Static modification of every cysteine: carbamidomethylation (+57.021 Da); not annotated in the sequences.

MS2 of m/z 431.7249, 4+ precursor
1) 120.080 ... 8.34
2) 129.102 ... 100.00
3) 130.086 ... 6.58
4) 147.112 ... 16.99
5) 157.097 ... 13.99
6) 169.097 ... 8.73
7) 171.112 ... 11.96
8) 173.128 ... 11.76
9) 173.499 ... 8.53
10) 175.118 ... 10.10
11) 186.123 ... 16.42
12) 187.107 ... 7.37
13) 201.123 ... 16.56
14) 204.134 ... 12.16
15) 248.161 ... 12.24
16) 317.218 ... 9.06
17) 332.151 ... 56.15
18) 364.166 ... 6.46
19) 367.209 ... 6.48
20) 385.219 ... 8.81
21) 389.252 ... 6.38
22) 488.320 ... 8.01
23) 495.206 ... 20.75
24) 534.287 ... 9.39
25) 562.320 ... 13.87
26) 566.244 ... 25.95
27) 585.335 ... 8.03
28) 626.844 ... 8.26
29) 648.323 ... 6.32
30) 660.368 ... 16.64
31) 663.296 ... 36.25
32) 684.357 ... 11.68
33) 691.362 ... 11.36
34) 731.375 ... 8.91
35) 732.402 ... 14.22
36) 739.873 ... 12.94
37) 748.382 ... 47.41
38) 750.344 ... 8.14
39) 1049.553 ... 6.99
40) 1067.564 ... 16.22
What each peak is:
- y1, 175.118
- b6, 660.368
- F immonium, 120.080
Potential peptides:
1) KSSFPLTFPEGDSRR, probability 60%
2) MPIM(ox)LRSSNCVLTGK with an M+1 precursor, probability 5%
3) anything else, probability 35%
Measured neutral mass: 1722.870 Da
Another precursor seems to contribute: LSPAMGCK (2+), giving y1 147.112, b2 201.123, y3 364.166, y4 495.206, y5 566.244, y6 663.296

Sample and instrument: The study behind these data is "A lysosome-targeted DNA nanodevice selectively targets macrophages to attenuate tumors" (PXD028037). Species sampled: Mus musculus. The digesting enzyme was trypsin. Instrument: Orbitrap Fusion Lumos; fragmentation: HCD.